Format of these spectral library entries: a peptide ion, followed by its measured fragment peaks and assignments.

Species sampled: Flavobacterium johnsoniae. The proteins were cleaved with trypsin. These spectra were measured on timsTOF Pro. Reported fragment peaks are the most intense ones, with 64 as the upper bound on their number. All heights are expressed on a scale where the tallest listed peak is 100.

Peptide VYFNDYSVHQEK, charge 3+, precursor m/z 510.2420
235.15 [12] = a2
245.09 [4]
251.10 [5] = internal-YS
263.14 [5] = b2
266.12 [6] = internal-HQ
283.14 [28] = internal-YF-CO
311.14 [8] = internal-YF
348.11 [5]
360.12 [7]
377.14 [26] = internal-FND
387.19 [18] = y3-NH3
393.15 [5]
404.21 [11] = y3
430.18 [7]
462.16 [4]
465.19 [4]
495.19 [12]
512.22 [8]
522.22 [7]
523.26 [14] = y4-H2O
527.19 [7]
540.21 [8] = internal-YFND
541.28 [56] = y4
545.23 [4]
551.25 [8] = y9-H2O++
551.30 [4]
581.27 [7]
582.25 [15]
599.28 [5]
611.27 [7]
615.29 [4]
616.28 [7]
640.34 [27] = y5
641.32 [8]
664.26 [6]
675.30 [12]
688.31 [5]
703.34 [4]
707.31 [7]
709.36 [9] = y6-H2O
727.38 [70] = y6
730.33 [9]
744.30 [5]
768.39 [8]
789.30 [7]
844.37 [5]
859.36 [8]
873.43 [5]
890.44 [68] = y7
973.41 [12]
974.39 [4]
987.45 [5] = y8-H2O
991.41 [5]
1005.46 [61] = y8
1015.45 [14]
1067.45 [5]
1102.48 [36] = y9-NH3
1119.50 [100] = y9
1123.44 [5]
1130.47 [17]
1249.56 [39] = y10-NH3
1266.57 [91] = y10
1381.64 [4]
1429.65 [35] = y11
ID confidence: 0.99

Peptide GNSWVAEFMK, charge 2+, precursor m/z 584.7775
239.97 [5]
246.12 [4]
287.10 [5]
382.15 [7]
388.17 [10]
395.24 [9]
400.17 [15]
410.15 [12]
425.22 [24] = y3
445.03 [4]
445.17 [11]
447.22 [6] = y7-NH3++
465.20 [4]
471.19 [4]
490.25 [11]
499.25 [4] = y8++
537.25 [4]
539.26 [7]
542.30 [6]
554.26 [23] = y4
560.22 [4]
567.76 [7]
569.27 [7]
575.77 [15] = precursor-H2O++
577.28 [5]
625.30 [68] = y5
628.31 [5]
656.33 [9]
670.32 [5]
677.35 [4]
689.35 [5]
724.37 [100] = y6
728.38 [18]
734.39 [4]
741.26 [4]
753.38 [4]
756.34 [5]
766.36 [7]
792.33 [4]
814.49 [13]
832.41 [5]
841.30 [4]
855.31 [9]
857.42 [12]
870.50 [9]
894.42 [5]
896.32 [4]
907.46 [11]
909.48 [5]
910.45 [43] = y7
934.44 [7]
986.46 [41]
993.41 [6]
997.48 [19] = y8
1020.45 [7]
1023.49 [4]
1031.50 [6]
1036.49 [7]
1067.45 [7]
1168.45 [15]
1425.67 [55]
1538.77 [77]
1539.75 [10]
1651.82 [8]
ID confidence: 0.99